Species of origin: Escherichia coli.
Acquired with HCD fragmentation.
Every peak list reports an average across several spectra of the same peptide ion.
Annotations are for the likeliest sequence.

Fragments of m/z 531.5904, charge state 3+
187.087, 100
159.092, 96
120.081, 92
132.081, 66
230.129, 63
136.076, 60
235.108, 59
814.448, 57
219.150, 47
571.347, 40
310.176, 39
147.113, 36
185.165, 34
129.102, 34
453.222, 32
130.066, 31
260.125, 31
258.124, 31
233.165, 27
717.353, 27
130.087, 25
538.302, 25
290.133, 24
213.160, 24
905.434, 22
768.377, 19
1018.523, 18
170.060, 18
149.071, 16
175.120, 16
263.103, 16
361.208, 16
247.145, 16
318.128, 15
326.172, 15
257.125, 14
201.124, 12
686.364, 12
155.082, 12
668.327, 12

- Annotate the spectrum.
  147.113 (y_1 +K), 310.176 (y_2 +Y), 768.377 (y_6), 905.434 (y_7 +H), 453.222 (y_7++), 1018.523 (y_8 +L), 668.327 (y_10++ +WM), 258.124 (b_2 +AW), 129.102 (y_1-H2O), 130.087 (y_1-NH3), 230.129 (a_2), 136.076 (immonium Y), 159.092 (immonium W)

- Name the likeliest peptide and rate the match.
  AWWMLHEETVYK
Estimated confidence: almost certain, 99%
Alternatives: none close

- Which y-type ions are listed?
  y1, y2, y6, y7, y8 and y10.

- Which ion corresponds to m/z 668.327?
  m/z 668.327 corresponds to y_10++, i.e. the last 10 residues (WMLHEETVYK), charge 2+.